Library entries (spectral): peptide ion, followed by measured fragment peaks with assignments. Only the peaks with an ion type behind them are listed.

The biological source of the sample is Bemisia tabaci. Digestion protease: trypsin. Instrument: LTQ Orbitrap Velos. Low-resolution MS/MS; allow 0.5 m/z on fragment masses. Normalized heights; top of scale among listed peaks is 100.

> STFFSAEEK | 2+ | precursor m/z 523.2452
189.1 ... 8 b2
405.4 ... 4 y3
429.4 ... 35 y7++
476.2 ... 5 y4
483.3 ... 9 b4
484.4 ... 2 b4 isotope
514.3 ... 100 parent-H2O++
563.2 ... 22 y5
564.3 ... 4 y5 isotope
570.2 ... 2 b5
623.3 ... 2 b6-H2O
641.3 ... 2 b6
710.3 ... 36 y6
711.3 ... 8 y6 isotope
770.3 ... 2 b7
857.3 ... 61 y7
858.3 ... 15 y7 isotope
Confidence in the match: 0.99

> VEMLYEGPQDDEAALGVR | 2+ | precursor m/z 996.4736
444.5 ... 8 y4
445.5 ... 3 y4 isotope
515.3 ... 4 y5
537.3 ... 3 y10++
586.4 ... 4 y6
636.4 ... 6 b5
760.4 ... 10 y14++
765.3 ... 14 b6
766.4 ... 2 b6 isotope
804.4 ... 2 b7-H2O
816.8 ... 6 y15++
822.3 ... 10 b7
830.4 ... 6 y8
882.6 ... 11 y16++
945.3 ... 15 y9
1047.5 ... 4 b9
1162.4 ... 6 b10
1170.4 ... 50 y11
1171.5 ... 14 y11 isotope
1227.5 ... 100 y12
1228.5 ... 38 y12 isotope
1259.5 ... 11 b11-H2O
1277.5 ... 2 b11
1338.5 ... 7 y13-H2O
1339.4 ... 4 y13-H2O isotope
1356.5 ... 35 y13
1357.4 ... 14 y13 isotope
1406.5 ... 3 b12
1477.4 ... 5 b13
1519.5 ... 19 y14
1548.4 ... 6 b14
1549.5 ... 6 b14 isotope
1632.6 ... 2 y15
1644.6 ... 2 b15-NH3
1661.5 ... 10 b15
1662.6 ... 13 b15 isotope
1817.6 ... 6 b17
1818.6 ... 7 b17 isotope
Confidence in the match: 0.99

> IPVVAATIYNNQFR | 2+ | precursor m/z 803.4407
480.3 ... 7 b5
551.3 ... 13 b6
564.2 ... 10 y4
652.4 ... 13 b7
653.4 ... 4 b7 isotope
678.3 ... 25 y5
679.3 ... 10 y5 isotope
689.5 ... 36 y12-H2O++
746.9 ... 19 y13++
765.5 ... 19 b8
766.5 ... 10 b8 isotope
794.6 ... 65 parent-H2O++
841.3 ... 100 y6
842.3 ... 41 y6 isotope
910.4 ... 5 b9-H2O
928.3 ... 6 b9
929.4 ... 4 b9 isotope
954.3 ... 32 y7
955.3 ... 17 y7 isotope
1042.6 ... 5 b10
1055.4 ... 41 y8
1056.4 ... 20 y8 isotope
1126.4 ... 23 y9
1127.4 ... 15 y9 isotope
1197.4 ... 31 y10
1198.4 ... 21 y10 isotope
1296.5 ... 14 y11
1297.5 ... 10 y11 isotope
Confidence in the match: 0.99